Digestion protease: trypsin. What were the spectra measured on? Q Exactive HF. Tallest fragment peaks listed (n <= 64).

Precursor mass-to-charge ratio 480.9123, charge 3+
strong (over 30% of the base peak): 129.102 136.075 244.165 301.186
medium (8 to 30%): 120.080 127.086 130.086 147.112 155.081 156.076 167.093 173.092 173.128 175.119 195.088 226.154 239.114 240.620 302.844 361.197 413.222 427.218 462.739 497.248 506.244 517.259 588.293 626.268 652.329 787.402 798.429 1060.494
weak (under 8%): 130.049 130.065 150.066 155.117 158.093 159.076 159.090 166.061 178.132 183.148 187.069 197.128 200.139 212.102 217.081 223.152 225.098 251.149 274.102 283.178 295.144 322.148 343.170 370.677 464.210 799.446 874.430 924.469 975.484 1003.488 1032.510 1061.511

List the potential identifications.
HGERYPLASEGPK
ID confidence: 99%

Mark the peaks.
147.112: y1, 244.165: y2, 301.186: y3, 517.259: y5, 588.293: y6, 798.429: y8, 652.329: y12++, 195.088: b2, 240.620: b4++, 322.148: b5++, 370.677: b6++, 427.218: b7++, 924.469: b8, 462.739: b8++, 506.244: b9++, 129.102: y1-H2O, 130.086: y1-NH3, 226.154: y2-H2O, 283.178: y3-H2O, 626.268: b5-NH3, 497.248: b9-H2O++, 167.093: a2, 274.102: int(SEG), 343.170: int(GER), 136.075: imm(Y)

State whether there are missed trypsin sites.
1, C-terminal to R4.

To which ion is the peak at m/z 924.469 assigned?
The ion at m/z 924.469 is b8, corresponding to the first 8 residues (HGERYPLA), charge 1+.

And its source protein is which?
3-phytase (IFM46972_02283, A0A8H3RK76, Aspergillus udagawae), residues 91 to 103; it is shared, with other genes numbering 6.

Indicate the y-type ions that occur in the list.
y1, y2, y3, y5, y6, y8 and y12.